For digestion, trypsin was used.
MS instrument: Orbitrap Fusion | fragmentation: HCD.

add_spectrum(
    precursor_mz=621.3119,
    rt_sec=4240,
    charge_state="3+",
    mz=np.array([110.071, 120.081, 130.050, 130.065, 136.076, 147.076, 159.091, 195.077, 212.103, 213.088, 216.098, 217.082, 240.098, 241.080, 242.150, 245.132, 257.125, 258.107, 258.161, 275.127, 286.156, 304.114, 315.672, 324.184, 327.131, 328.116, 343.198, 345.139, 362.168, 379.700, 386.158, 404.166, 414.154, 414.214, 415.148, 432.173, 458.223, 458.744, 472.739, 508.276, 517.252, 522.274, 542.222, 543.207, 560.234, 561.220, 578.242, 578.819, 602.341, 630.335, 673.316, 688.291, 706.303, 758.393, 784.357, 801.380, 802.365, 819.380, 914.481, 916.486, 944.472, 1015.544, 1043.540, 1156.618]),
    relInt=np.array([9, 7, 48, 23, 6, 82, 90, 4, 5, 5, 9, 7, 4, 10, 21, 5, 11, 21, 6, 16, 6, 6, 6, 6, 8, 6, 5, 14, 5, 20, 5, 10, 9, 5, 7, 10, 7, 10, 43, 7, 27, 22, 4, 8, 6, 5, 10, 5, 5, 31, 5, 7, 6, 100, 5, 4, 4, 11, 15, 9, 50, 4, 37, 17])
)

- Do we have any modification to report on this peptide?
  None to report.

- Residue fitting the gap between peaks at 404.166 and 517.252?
  Observed difference: 113.086. Matching residue: leucine or isoleucine (L/I). Residue mass: 113.084.

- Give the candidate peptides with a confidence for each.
  HHEILQWVLQTDSQQ, confident, 99%

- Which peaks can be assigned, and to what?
  147.076,y1+
362.168,y3+
578.242,y5+
706.303,y6+
819.380,y7+
275.127,b2+
404.166,b3+
517.252,b4+
630.335,b5+
315.672,b5++
758.393,b6+
379.700,b6++
944.472,b7+
472.739,b7++
1043.540,b8+
522.274,b8++
1156.618,b9+
578.819,b9++
130.050,y1-NH3+
257.125,y2-H2O+
258.107,y2-NH3+
345.139,y3-NH3+
560.234,y5-H2O+
561.220,y5-NH3+
688.291,y6-H2O+
801.380,y7-H2O+
802.365,y7-NH3+
386.158,b3-H2O+
602.341,a5+
1015.544,a8+
216.098,internal SQ
217.082,internal TD
242.150,internal LQ
258.161,internal WV-CO
286.156,internal WV
304.114,internal TDS
343.198,internal LQT
414.214,internal QWV
432.173,internal QTDS
458.223,internal LQTD
110.071,imm H
159.091,imm W

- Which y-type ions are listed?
  y1, y3, y5, y6 and y7.

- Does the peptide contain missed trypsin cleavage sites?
  None were missed.

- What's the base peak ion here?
  The identity of the m/z 758.393 peak is b6+: the first 6 residues (HHEILQ), charge 1+.

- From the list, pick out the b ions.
  b2, b3, b4, b5, b6, b7, b8 and b9.